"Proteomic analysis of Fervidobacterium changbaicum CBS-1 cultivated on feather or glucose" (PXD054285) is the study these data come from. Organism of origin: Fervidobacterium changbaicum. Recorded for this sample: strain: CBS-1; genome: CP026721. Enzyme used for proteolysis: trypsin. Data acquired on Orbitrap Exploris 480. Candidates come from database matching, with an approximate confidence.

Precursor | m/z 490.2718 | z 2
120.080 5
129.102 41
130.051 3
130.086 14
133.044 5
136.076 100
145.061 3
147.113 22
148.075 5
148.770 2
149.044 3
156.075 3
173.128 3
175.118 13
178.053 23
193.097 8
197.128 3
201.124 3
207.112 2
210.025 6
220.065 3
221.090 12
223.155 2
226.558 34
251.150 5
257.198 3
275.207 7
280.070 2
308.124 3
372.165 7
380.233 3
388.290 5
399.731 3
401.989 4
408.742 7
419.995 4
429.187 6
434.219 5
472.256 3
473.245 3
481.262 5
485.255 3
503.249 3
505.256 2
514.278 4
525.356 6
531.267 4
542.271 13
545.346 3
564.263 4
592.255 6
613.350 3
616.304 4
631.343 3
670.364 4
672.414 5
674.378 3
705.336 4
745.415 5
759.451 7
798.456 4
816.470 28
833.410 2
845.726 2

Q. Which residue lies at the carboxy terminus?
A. K, that is, lysine.

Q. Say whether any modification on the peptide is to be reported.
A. No, none.

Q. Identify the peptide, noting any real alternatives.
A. YGSFHLKK
Confidence: 99%

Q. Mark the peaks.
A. 120.08 immonium F, 129.10 y1-H2O+, 130.09 y1-NH3+, 136.08 immonium Y, 145.06 int(GS), 147.11 y1+, 193.10 a2+, 221.09 b2+, 223.16 int(HL-CO), 251.15 int(HL), 257.20 y2-H2O+, 275.21 y2+, 308.12 b3+, 372.17 int(SFH), 380.23 y6++, 388.29 y3+, 399.73 y7-H2O++, 408.74 y7++, 429.19 int(GSFH), 481.26 precursor-H2O++, 525.36 y4+, 592.26 b5+, 672.41 y5+, 705.34 b6+, 759.45 y6+, 798.46 y7-H2O+, 816.47 y7+

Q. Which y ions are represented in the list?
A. y1, y2, y3, y4, y5, y6 and y7.

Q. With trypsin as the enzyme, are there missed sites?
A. Count: 1. Location: after K7.

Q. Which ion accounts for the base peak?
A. Peak m/z 136.076 -> immonium Y: the immonium ion of tyrosine.